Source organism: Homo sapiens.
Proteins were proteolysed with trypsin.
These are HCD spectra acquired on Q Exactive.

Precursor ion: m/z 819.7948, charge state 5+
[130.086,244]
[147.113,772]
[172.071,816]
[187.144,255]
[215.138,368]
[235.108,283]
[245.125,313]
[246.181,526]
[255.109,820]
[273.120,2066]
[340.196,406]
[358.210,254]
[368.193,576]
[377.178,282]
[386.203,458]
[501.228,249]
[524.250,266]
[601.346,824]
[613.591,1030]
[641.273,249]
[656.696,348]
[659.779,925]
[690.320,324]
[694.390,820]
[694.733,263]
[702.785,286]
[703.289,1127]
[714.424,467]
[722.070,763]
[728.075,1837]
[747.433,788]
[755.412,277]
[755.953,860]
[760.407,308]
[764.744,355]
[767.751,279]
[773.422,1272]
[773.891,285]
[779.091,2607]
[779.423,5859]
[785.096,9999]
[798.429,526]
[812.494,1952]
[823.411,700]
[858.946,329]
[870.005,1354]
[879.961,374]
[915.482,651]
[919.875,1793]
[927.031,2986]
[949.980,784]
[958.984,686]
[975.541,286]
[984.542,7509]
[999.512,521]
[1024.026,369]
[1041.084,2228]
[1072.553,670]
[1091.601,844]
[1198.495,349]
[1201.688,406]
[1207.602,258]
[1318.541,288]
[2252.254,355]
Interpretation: LVLGTHTSDEQN[Deamidated]HLVIASVQLPNDDAQFDASHYDSEK (low); else LVLGTHTSDEQ[Deamidated]NHLVIASVQLPNDDAQFDASHYDSEK (very low)
These differ only in where the modification sits.
Source protein: Histone-binding protein RBBP4 (RBBP4, Q09028) | Residues: 66-102 | Species: Homo sapiens | Measured neutral mass: 4093.938 Da
Ions assigned (best match):
* 130.086 = y1-NH3
* 147.113 = y1
* 613.591 = y16+++
* 641.273 = y5
* 773.891 = b14++
* 823.411 = b15++
* 879.961 = b16++
* 915.482 = b17++
* 919.875 = y16++
* 949.980 = b18-H2O++
* 958.984 = b18++
* 999.512 = b19-H2O++
* 1072.553 = b20++
* 1198.495 = y10